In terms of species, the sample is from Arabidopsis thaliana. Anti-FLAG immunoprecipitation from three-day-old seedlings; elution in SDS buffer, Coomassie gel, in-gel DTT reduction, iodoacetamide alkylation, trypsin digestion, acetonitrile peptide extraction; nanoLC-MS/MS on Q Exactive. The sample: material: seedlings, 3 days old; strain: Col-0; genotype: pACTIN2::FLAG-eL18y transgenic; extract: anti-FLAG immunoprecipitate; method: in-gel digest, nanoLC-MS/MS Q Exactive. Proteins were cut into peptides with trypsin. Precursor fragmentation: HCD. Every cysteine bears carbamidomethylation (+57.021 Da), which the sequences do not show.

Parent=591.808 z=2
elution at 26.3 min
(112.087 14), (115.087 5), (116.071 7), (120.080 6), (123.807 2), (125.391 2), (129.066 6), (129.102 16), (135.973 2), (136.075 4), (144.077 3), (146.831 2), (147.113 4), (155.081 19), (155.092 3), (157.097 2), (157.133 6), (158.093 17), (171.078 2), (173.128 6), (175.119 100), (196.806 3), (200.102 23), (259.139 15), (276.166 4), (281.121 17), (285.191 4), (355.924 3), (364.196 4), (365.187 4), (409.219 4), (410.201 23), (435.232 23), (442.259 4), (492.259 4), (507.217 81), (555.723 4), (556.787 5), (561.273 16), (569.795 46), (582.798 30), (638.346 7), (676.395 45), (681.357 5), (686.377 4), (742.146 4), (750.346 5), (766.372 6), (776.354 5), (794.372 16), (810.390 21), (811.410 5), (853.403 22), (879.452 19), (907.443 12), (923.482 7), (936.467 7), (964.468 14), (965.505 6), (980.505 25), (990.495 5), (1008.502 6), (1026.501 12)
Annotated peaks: 175.119 = y1 +R | 276.166 = y2 +T | 676.395 = y6 | 492.259 = y9^2+ +LGD(na) | 129.066 = b2 +AG | 200.102 = b3 +A | 507.217 = b6 +LGD(na) | 794.372 = b9 +SVT | 907.443 = b10 +I | 1008.502 = b11 +T | 158.093 = y1-NH3 | 259.139 = y2-NH3 | 853.403 = y8-NH3 | 965.505 = y9-H2O | 776.354 = b9-H2O | 990.495 = b11-H2O | 766.372 = a9 | 879.452 = a10 | 980.505 = a11 | 582.798 = precursor-H2O^2+ | 112.087 = immonium R-NH3
Peptide call: AGALGDSVTITR with a sodium ion in place of a proton (+21.982 Da); the site is not settled (high, 90%)
Measured neutral mass: 1181.601 Da